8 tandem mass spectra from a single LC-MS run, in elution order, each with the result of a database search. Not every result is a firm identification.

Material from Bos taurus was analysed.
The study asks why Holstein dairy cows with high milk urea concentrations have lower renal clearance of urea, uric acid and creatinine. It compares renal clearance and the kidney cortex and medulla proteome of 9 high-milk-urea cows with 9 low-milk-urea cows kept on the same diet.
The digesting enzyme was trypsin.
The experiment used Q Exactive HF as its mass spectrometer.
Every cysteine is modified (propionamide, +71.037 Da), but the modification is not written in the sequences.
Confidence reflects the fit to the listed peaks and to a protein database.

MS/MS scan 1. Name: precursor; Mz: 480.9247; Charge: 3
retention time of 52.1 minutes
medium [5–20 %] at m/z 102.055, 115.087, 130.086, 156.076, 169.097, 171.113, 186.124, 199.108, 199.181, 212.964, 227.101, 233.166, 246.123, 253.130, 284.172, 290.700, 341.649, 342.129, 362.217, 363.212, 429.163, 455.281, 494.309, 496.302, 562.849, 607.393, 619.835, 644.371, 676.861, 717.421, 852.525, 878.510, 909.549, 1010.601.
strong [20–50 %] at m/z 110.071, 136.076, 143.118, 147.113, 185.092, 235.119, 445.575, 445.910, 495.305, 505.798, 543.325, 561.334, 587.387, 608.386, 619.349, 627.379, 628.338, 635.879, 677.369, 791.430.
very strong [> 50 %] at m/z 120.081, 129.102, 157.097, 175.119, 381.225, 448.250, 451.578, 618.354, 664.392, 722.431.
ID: SPEDFEKLLPHK with an M+1 precursor (prob. 99%)
Species: Bos taurus; Neutral mass: 1439.752 Da (M+1 peak)
Fragment matches:
ion	m/z
Imm-E	102.055
Imm-H	110.071
Imm-F	120.081
y_1-H2O	129.102
y_1-NH3	130.086
y_1	147.113
a_2	157.097
b_2	185.092
y_2	284.172
int(PED)	342.129
y_3-H2O	363.212
y_3	381.225
b_4	429.163
y_11³⁺	451.578
y_4	494.309
y_5	607.393
y_10²⁺	628.338
y_11²⁺	676.861

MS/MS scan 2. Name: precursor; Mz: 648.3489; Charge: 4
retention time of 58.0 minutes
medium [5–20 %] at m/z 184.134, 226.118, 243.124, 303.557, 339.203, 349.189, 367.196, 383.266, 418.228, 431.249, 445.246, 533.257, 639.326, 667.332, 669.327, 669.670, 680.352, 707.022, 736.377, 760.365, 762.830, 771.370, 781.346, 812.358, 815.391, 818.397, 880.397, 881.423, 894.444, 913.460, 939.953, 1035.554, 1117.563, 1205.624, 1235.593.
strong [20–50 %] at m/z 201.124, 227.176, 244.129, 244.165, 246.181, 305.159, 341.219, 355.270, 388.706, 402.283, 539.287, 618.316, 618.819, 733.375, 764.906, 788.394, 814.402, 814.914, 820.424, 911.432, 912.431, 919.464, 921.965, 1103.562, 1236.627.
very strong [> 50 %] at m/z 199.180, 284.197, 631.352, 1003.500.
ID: LLGVSLYGEQPVKGEVWSEDVRK with an M+2 precursor (prob. 90%)
Species: Bos taurus; Neutral mass: 2589.366 Da (M+2 peak)
Fragment matches:
ion	m/z
a_2	199.180
int(GVS-H2O)	226.118
b_2	227.176
int(GVS)	244.129
b_3	284.197
a_4	355.270
y_6²⁺	367.196
b_4	383.266
y_3	402.283
y_13²⁺	764.906
y_14-NH3²⁺	820.424
y_16-NH3²⁺	913.460
y_7	919.464
y_16²⁺	921.965
y_17²⁺	1003.500
y_19²⁺	1103.562

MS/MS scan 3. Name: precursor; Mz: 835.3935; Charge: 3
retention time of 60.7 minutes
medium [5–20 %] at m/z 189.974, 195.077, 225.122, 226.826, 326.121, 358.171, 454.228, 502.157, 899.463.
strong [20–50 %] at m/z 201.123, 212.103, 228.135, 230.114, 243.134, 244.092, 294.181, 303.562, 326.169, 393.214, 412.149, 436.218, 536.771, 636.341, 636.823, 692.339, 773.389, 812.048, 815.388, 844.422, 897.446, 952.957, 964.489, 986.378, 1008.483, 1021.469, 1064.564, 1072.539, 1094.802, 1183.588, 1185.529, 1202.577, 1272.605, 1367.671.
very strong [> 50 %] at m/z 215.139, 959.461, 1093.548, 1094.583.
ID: ELTQQM(ox)QDIQ(deam)AEIDAHNDIFK (prob. 60%); alternatively ELTQQM(ox)QDIQAEIDAHNDIFK with an M+1 precursor (prob. 15%); alternatively ELTQQM(ox)Q(deam)DIQAEIDAHNDIFK (prob. 5%); alternatively ELTQQ(deam)M(ox)QDIQAEIDAHNDIFK (prob. 5%)
Species: Bos taurus; Neutral mass: 2503.159 Da
Fragment matches (top candidate):
ion	m/z
int(TQ-H2O)	212.103
a_2	215.139
b_2-H2O	225.122
int(TQ)	230.114
b_2	243.134
int(QD)	244.092
y_2	294.181
b_3-H2O	326.169
int(TQQ)	358.171
b_4-H2O	454.228
y_9²⁺	536.771
y_5	636.341
y_11²⁺	636.823
y_12-H2O²⁺	692.339
y_6	773.389
y_14²⁺	815.388
y_7	844.422
y_16²⁺	952.957
y_8	959.461
y_9	1072.539
y_10-H2O	1183.588
y_11	1272.605

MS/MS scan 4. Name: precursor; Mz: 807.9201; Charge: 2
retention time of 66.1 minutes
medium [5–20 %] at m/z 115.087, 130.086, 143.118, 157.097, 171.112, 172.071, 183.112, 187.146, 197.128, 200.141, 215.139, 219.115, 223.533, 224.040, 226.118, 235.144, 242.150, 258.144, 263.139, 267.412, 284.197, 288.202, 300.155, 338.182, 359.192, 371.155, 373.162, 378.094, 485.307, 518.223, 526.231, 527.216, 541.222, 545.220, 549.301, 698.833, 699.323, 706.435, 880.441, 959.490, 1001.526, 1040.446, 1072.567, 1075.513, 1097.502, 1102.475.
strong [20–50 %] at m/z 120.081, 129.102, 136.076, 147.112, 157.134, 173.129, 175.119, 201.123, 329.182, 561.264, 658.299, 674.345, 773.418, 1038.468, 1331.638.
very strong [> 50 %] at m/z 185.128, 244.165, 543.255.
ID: IAVGSDADIVIW(ox)DPK (prob. 90%)
Species: Bos taurus; Neutral mass: 1613.826 Da
Fragment matches:
ion	m/z
y_1-H2O	129.102
y_1-NH3	130.086
y_1	147.112
a_2	157.134
b_2	185.128
y_2	244.165
b_3	284.197
int(ADI)	300.155
y_3	359.192
y_4-H2O	543.255
y_4	561.264
y_5	674.345
y_6	773.418
y_8	1001.526
y_9	1072.567
y_12	1331.638

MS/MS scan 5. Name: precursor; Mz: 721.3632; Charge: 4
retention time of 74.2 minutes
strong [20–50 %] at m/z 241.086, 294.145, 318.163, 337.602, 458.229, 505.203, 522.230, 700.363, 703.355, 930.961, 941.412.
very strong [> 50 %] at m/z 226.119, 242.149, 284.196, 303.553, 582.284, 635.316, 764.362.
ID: LGLAPQIQDLYGKVDFTEEEINNM(ox)K with an M+1 precursor (prob. 60%)
Neutral mass: 2881.424 Da (M+1 peak)
Fragment matches:
ion	m/z
int(PQ)	226.119
int(QI)	242.149
b_3	284.196
y_2	294.145
y_5²⁺	318.163
y_4-NH3	505.203
y_4	522.230
int(PQIQD)	582.284
y_5	635.316
y_6-CH4SO	700.363
y_6	764.362

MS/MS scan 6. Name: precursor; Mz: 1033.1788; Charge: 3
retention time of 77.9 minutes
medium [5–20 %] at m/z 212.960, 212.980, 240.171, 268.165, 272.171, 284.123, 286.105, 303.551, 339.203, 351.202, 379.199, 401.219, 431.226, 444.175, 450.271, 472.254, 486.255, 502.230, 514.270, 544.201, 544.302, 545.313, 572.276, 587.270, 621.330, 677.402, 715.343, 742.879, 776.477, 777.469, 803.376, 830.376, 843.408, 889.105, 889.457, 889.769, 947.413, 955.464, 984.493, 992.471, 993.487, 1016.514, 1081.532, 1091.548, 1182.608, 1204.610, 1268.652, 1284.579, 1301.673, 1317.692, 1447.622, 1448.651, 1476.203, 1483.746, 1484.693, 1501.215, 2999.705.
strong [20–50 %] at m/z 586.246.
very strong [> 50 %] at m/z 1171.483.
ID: SLPLQPGM(ox)VITVEPGIYIPEDDQDAPER with an M+2 precursor (prob. 60%); alternatively SLPLQP(ox)GMVITVEPGIYIPEDDQDAPER with an M+2 precursor (prob. 10%); alternatively SLPLQPGMVITVEP(ox)GIYIPEDDQDAPER with an M+2 precursor (prob. 10%)
Species: Bos taurus; Neutral mass: 3096.515 Da (M+2 peak)
Fragment matches (top candidate):
ion	m/z
int(PGI)	268.165
int(EPG)	284.123
int(PLQ)	339.203
y_3	401.219
y_4	472.254
int(PGM(ox)VI)	514.270
y_10²⁺	586.246
y_5	587.270
y_6	715.343
y_7	830.376
y_10	1171.483
y_11	1284.579
y_12	1447.622

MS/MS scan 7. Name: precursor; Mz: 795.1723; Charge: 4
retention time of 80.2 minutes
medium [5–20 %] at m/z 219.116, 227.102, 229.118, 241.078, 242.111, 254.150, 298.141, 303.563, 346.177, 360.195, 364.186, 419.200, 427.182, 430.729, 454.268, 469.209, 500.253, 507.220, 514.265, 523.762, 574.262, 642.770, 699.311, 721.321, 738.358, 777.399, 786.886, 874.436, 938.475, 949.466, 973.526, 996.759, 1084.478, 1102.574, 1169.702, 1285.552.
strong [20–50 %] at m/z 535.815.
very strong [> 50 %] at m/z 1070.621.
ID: VTYLTAQGDPAEEVLGTIM(ox)VPGSQNTLLLK with an M+3 precursor (prob. 60%)
Neutral mass: 3176.660 Da (M+3 peak)
Fragment matches:
ion	m/z
int(EV)	229.118
int(VPG)	254.150
int(PAE)	298.141
b_3-H2O	346.177
int(IM(ox)V)	360.195
b_3	364.186
int(GTIM(ox))	419.200
int(PAEE)	427.182
y_10²⁺	535.815
b_7	777.399
b_9	949.466
y_10	1070.621
y_11	1169.702

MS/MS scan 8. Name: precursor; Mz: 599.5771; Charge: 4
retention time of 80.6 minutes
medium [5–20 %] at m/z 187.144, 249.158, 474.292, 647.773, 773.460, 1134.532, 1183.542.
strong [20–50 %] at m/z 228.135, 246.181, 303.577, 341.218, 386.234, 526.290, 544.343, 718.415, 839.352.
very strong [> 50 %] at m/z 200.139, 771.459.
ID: NILYM(ox)ASETIKELTPSLLDVK with an M+1 precursor (prob. 90%)
Neutral mass: 2394.279 Da (M+1 peak)
Fragment matches:
ion	m/z
a_2	200.139
b_2	228.135
y_2	246.181
b_3	341.218
y_7²⁺	386.234
y_4	474.292
int(PSLLD)	526.290
y_7	771.459